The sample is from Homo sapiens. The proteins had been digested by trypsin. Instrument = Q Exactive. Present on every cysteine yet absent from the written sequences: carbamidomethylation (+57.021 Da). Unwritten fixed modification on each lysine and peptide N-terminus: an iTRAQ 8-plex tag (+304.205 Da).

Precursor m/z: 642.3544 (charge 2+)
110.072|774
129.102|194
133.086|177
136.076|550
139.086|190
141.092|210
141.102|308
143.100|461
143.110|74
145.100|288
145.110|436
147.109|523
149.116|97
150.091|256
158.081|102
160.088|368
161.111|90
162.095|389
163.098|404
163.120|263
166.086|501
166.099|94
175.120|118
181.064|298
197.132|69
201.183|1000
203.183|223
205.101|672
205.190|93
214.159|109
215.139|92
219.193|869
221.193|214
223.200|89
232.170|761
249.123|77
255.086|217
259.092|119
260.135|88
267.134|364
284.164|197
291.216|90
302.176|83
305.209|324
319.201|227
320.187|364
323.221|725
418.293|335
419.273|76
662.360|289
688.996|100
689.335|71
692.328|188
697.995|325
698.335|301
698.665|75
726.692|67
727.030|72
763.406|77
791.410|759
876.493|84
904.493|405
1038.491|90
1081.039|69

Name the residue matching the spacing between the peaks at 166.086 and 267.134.
Delta = 101.048; match: threonine (T) (residue mass 101.048).

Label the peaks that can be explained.
m/z 166.09: y1 +F
m/z 267.13: y2 +T
m/z 418.29: b1 +I
m/z 662.36: b3 +ED
m/z 791.41: b4 +E
m/z 904.49: b5 +L
m/z 249.12: y2-H2O
m/z 876.49: a5

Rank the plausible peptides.
* IEDELITF (prob. 0.99)

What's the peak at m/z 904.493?
The peak at m/z 904.493 belongs to b5, i.e. the first 5 residues (IEDEL), charge 1+.

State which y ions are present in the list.
y1 and y2.

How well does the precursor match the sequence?
Referenced to the computed m/z of 642.3554, the error is -1.6 ppm.